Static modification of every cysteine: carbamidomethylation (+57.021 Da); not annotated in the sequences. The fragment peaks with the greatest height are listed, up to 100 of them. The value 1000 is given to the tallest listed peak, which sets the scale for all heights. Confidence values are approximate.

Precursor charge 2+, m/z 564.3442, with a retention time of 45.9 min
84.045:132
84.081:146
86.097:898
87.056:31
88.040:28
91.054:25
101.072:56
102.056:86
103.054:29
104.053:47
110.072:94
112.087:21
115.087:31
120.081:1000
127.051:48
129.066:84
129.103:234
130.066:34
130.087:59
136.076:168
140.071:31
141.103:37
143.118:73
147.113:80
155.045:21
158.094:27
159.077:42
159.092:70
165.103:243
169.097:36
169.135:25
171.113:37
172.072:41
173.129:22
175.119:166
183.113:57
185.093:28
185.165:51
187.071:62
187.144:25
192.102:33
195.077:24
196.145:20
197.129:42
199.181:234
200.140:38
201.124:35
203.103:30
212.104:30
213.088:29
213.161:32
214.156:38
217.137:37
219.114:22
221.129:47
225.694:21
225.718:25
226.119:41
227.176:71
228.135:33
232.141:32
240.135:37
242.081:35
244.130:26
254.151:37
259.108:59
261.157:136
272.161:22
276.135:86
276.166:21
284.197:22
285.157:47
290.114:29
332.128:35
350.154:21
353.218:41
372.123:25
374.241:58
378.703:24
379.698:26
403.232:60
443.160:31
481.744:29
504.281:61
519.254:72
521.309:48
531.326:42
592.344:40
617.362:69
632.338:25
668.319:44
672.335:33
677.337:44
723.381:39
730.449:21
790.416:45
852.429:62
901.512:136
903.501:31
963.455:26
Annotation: [(147.113, "y1 +K"), (403.232, "y4 +NAA"), (504.281, "y5 +T"), (617.362, "y6 +L"), (730.449, "y7 +L"), (901.512, "y9 +GN"), (227.176, "b2 +IL"), (284.197, "b3 +G"), (129.103, "y1-18"), (130.087, "y1-17"), (200.140, "y2-18"), (201.124, "y2-17"), (272.161, "y3-17"), (244.130, "y5-17^2+"), (199.181, "a2"), (285.157, "LGN internal"), (84.081, "immonium K-17"), (86.097, "immonium L/I"), (87.056, "immonium N")]
Peptide: ILGNLLTNAAK (99%)
Mods: none; Theoretical neutral mass: 1126.6710 Da; Precursor error: +2.5 ppm; Organism: Streptomyces peucetius; Neutral mass: 1126.674 Da

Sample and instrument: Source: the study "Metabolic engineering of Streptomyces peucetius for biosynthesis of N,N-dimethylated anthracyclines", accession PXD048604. Sample origin: Streptomyces peucetius subsp. caesius. The digest was prepared with trypsin. The spectra come from Q Exactive HF, and fragmentation was by HCD.